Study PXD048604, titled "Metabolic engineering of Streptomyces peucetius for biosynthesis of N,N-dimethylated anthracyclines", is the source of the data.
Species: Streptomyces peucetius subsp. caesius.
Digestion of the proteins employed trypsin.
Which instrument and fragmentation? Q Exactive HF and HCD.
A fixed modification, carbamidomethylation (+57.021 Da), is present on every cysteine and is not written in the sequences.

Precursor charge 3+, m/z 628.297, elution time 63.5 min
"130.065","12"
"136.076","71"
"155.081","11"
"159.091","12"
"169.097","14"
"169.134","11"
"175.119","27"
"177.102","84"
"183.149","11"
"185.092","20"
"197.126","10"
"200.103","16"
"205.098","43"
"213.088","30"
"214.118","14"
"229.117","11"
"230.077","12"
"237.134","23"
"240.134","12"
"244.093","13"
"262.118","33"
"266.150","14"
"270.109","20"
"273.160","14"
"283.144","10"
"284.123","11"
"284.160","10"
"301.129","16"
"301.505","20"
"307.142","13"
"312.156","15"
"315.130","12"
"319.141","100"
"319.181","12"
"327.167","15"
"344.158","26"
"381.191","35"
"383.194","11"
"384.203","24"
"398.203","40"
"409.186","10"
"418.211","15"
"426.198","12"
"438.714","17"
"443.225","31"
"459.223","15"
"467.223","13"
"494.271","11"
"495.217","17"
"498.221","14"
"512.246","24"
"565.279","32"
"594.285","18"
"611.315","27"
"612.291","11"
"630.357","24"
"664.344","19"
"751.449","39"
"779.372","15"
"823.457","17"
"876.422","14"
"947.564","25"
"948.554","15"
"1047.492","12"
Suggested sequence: GFGFIAQDGGGPDVFVHY
Assignment confidence: 99%
Mods: none; Calculated mass: 1881.8686 Da; Explained intensity: 47%; Bond coverage: 11 of 17; From protein: Cold-shock protein (OGH68_21120, A0ABY6ICN0); Position in protein: 14-31; Specificity: one end was not made by the enzyme; Residues the ladder does not order: G1-F2, I5-D8, H17-Y18
Fragment assignments: y2 = 319.141, y3 = 418.211, y4 = 565.279, y4²⁺ = 283.144, y5 = 664.344, y6 = 779.372, y7 = 876.422, y7²⁺ = 438.714, y8²⁺ = 467.223, y10 = 1047.492, b2 = 205.098, b3 = 262.118, b4 = 409.186, y2-H2O = 301.129, y6-H2O²⁺ = 381.191, a2 = 177.102, internal DGG = 230.077, internal GPD = 270.109, internal PDV = 312.156, internal AQD = 315.130, internal FVH = 384.203, internal PDVF = 459.223, imm Y = 136.076